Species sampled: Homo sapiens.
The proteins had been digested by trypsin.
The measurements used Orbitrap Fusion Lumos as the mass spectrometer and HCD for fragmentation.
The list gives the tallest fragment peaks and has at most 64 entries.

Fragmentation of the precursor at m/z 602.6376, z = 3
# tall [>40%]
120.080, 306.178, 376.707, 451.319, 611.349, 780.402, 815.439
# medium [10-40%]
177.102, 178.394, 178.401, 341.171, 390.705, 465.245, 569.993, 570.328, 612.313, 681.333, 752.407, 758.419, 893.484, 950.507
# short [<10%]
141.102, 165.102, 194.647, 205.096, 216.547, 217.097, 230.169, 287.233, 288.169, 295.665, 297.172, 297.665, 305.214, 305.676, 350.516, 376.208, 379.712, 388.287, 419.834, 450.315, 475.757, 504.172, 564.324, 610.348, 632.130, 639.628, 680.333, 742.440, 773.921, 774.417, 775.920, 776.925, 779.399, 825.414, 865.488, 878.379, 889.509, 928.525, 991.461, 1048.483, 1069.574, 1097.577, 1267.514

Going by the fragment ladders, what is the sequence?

The precursor at m/z 602.6376, charge 3+, has a neutral mass of 1804.891 Da.

We read the y series from the C-terminus, starting from water plus a proton (19.018):
y1 451.319: +432.301 = K(+304.21)
y2 611.349: +160.030 = C(+57.02)
y3 758.419: +147.070 = F
y4 815.439: +57.020 = G
y5 928.525: +113.086 = L/I
From: last y ion; to: whole peptide (MH+); difference: 877.37 = an open gap

b-ion ladder, read starting at the N-terminus, from a single proton (1.007):
b1 465.245: +464.238 = C(+57.02) with the terminal +304.21
b2 612.313: +147.068 = F
b? 878.379: +266.066 = an open gap
b? 991.461: +113.082 = L/I
b? 1048.483: +57.022 = G
Final b -> MH+ less water: 739.40 = an open gap

Together the steps give [+304.2071]-C[+57.0215]F[266.066]LGFC[+57.0215]K[+304.2071], with each open stretch written as its mass. L = Leu or Ile.

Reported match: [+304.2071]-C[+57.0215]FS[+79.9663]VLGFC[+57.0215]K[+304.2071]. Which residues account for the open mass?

S[+79.9663]V weighs 266.067, for the gap of 266.066.
Calculated mass 1804.890 Da; observed 1804.891 Da.

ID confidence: 99%
Fragment matches:
immonium F 120.080
internal GF-CO 177.102
internal GF 205.096
y2-NH3^2 297.665
intact tag 305.214
y2^2 306.178
y3^2 379.712
y1 451.319
b1 465.245
y2 611.349
b2 612.313
b3-H3PO4 681.333
y3 758.419
b4-H3PO4 780.402
y4 815.439
b4 878.379
b5-H3PO4 893.484
y5 928.525
b6-H3PO4 950.507
b5 991.461
b6 1048.483
b7-H3PO4 1097.577